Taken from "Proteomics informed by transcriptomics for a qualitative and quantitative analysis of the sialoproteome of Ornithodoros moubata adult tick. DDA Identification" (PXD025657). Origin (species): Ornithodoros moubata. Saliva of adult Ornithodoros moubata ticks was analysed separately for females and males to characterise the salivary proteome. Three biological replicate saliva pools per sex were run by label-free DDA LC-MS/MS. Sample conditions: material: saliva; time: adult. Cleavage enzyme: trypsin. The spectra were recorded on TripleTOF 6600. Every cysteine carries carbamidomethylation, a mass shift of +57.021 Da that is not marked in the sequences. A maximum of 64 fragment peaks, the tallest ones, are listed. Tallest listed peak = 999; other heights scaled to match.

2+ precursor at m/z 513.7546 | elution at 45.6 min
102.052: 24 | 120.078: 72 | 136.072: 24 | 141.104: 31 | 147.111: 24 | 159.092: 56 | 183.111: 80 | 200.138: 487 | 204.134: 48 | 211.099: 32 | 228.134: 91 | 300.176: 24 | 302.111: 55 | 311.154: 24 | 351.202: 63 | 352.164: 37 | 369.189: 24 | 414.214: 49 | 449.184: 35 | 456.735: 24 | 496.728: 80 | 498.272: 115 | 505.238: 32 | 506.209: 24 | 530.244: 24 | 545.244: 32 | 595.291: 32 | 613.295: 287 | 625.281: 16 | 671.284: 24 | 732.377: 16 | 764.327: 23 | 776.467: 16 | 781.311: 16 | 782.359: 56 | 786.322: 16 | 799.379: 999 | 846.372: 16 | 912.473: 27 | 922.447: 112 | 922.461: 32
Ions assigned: y1 +K = 147.111; y2 +G = 204.134; y3 +F = 351.202; y4 +F = 498.272; y5 +D = 613.295; y6 +W = 799.379; y7 +L = 912.473; y7(2+) = 456.735; b2 +NL = 228.134; b3 +W = 414.214; y5-H2O = 595.291; y6-NH3 = 782.359; a2 = 200.138; parent-NH3(2+) = 505.238; internal-WD = 302.111; internal-FFG = 352.164; internal-WDF = 449.184; W immonium = 159.092
Possible peptides:
* NLWDFFGK	confident, 99%
Precursor mass error: -2.4 ppm | Share of listed intensity explained: 76% | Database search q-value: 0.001 | Source protein: Heme lipoprotein (A0A1Z5LBS2) | Protein's organism: Ornithodoros moubata | Order not shown by the fragments: none